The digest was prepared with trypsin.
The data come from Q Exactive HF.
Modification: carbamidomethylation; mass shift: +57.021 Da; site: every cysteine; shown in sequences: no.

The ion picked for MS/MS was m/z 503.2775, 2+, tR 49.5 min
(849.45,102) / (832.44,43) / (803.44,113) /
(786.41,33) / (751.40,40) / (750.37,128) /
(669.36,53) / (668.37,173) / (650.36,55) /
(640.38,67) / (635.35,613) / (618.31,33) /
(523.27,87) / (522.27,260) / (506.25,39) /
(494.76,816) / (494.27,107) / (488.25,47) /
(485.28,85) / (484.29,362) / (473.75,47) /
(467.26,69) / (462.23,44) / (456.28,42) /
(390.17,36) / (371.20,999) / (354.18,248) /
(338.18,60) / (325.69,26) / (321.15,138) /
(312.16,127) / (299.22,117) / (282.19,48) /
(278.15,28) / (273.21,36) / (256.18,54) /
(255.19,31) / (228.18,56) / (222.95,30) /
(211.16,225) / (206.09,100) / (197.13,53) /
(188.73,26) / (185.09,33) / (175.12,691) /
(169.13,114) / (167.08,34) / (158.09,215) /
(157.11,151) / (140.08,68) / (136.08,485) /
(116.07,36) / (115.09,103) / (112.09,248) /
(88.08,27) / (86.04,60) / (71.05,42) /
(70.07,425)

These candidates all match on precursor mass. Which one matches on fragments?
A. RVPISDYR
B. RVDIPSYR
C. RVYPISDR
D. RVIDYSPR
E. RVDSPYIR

RVDIPSYR, labeled B. Matched fragment ions of the b and y series: 6 for A, 9 for B, 4 for C, 6 for D and 7 for E.

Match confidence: 99%
Ions assigned:
- 175.12: y1
- 338.18: y2
- 522.27: y4
- 635.35: y5
- 849.45: y7
- 256.18: b2
- 371.20: b3
- 484.29: b4
- 668.37: b6
- 157.11: y1-H2O
- 158.09: y1-NH3
- 321.15: y2-NH3
- 354.18: b3-NH3
- 467.26: b4-NH3
- 650.36: b6-H2O
- 325.69: b6-H2O^2+
- 228.18: a2
- 640.38: a6
- 494.27: precursor-H2O^2+
- 494.76: precursor-NH3^2+
- 70.07: imm(P)
- 112.09: imm(R-NH3)
- 136.08: imm(Y)